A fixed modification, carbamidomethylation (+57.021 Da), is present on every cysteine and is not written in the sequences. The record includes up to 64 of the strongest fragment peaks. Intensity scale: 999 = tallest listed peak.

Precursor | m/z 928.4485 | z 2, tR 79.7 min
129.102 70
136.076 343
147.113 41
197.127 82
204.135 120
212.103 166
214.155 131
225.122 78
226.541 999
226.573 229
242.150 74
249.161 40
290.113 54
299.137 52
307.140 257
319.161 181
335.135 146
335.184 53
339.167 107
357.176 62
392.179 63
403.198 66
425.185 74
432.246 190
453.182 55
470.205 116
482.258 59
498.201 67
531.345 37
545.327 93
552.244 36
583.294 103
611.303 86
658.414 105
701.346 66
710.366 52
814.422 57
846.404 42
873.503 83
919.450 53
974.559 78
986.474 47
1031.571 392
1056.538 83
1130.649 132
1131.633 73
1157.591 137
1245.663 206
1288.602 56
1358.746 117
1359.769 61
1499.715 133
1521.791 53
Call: QLDPNMTAQFVEFSTK [very strong, 99%]
Mods: none
Formula: C82H126N20O27S
Explained intensity: 19%
Bond coverage: 9 of 15
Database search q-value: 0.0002
Protein match: Argonaute-like protein (FOMPIDRAFT_1023402, S8ECS4)
Protein positions: 396-411
Fragment annotation: 147.113 -> y1 +K, 482.258 -> y4 +FST, 611.303 -> y5 +E, 710.366 -> y6 +V, 1056.538 -> y9 +AQF, 1157.591 -> y10 +T, 1288.602 -> y11 +M, 1499.715 -> y13 +PN, 242.150 -> b2 +QL, 357.176 -> b3 +D, 129.102 -> y1-H2O, 225.122 -> b2-NH3, 339.167 -> b3-H2O, 214.155 -> a2, 919.450 -> p-H2O++
Looks chimeric with: GGGYYLDVGTSQLIIDGK (2+), giving 204.135 -> y2, 319.161 -> y3, 335.135 -> b4, 432.246 -> y4, 498.201 -> b5, 545.327 -> y5, 658.414 -> y6, 873.503 -> y8, 1031.571 -> y10, 1245.663 -> y12, 1358.746 -> y13

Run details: The sample was taken from Fomitopsis pinicola. Proteins were digested with trypsin. Instrument of acquisition: Orbitrap Exploris 480.